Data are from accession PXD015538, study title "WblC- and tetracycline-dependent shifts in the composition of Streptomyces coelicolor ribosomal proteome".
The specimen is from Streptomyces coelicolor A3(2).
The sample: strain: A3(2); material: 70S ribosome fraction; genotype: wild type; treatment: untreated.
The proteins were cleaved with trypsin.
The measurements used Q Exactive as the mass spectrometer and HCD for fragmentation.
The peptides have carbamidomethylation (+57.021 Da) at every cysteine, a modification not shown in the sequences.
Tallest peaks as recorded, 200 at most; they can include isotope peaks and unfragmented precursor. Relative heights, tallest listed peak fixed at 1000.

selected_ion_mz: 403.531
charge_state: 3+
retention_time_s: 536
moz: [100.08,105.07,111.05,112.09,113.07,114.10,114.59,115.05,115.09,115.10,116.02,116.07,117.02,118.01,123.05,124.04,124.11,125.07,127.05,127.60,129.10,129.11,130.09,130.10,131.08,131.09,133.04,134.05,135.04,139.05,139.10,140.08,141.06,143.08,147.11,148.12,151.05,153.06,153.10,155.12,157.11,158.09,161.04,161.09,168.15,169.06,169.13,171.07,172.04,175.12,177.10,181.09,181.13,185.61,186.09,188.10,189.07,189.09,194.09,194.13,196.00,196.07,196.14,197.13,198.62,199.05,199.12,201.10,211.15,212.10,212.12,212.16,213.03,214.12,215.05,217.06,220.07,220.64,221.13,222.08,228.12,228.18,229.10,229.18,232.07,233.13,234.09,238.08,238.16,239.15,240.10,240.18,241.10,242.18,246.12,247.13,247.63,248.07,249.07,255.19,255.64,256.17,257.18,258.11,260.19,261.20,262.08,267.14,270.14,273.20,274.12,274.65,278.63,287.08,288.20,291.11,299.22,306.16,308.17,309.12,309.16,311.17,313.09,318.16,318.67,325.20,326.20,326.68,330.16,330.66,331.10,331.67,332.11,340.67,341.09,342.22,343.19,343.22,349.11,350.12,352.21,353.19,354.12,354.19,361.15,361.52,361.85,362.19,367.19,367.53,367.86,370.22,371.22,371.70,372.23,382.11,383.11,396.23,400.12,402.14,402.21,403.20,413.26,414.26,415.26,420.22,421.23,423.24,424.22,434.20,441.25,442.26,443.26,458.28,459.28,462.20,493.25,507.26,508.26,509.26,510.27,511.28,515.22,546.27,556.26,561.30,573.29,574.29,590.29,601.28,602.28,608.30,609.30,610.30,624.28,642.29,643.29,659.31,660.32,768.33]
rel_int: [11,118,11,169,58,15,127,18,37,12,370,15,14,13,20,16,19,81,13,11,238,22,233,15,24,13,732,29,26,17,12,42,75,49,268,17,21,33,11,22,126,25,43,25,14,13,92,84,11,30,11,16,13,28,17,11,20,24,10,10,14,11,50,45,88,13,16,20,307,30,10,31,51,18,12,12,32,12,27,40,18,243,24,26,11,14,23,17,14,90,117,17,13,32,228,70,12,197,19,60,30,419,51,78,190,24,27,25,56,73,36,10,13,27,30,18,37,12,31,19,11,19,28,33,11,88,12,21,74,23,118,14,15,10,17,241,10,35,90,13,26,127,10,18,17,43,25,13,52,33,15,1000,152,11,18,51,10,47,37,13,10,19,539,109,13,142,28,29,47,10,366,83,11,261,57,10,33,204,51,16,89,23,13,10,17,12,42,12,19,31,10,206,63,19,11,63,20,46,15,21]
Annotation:
370.22,b3
133.04,imm. C(cam)
413.26,a4
256.17,b2
441.25,b4
147.11,y1
228.18,a2
342.22,a3
129.10,y1-H2O
130.09,y1-NH3
608.30,y5
507.26,y4
260.19,y2
112.09,imm. R-NH3
371.22,b3 13C
420.22,y3
353.19,b3-NH3
331.10,internal CTS-H2O
414.26,a4 13C
349.11,internal CTS
239.15,b2-NH3
442.26,b4 13C
609.30,y5 13C
257.18,b2 13C
508.26,y4 13C
424.22,b4-NH3
573.29,a5
343.22,a3 13C
242.18,y2-H2O
601.28,b5
134.05,imm. C(cam) 13C
423.24,b4-H2O
185.61,b3++
421.23,y3 13C
221.13,b4++
229.18,a2 13C
352.21,b3-H2O
261.20,y2 13C
129.11,a1
768.33,y6
610.30,y5 13C2
590.29,y5-H2O
372.23,b3 13C2
361.15,internal SCI
148.12,y1 13C
509.26,y4 13C2
130.10,y1-H2O 13C
332.11,internal CTS-H2O 13C
238.16,b2-H2O
350.12,internal CTS 13C
131.09,y1-NH3 13C
415.26,a4 13C2
574.29,a5 13C
177.10,b3-NH3++
443.26,b4 13C2
602.28,b5 13C
462.20,internal TSCI
402.21,y3-H2O
212.12,b4-H2O++
Interpretation: RVNACTSCIK
Confidence in the match: 99%
Close rivals: nothing close
Modifications: only the fixed ones
Theoretical neutral mass: 1207.5802 Da
Explained intensity: 55%
Bonds covered: 8 of 9
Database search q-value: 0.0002
Measured neutral mass: 1207.571 Da
Residues whose order the peaks leave open: R1-V2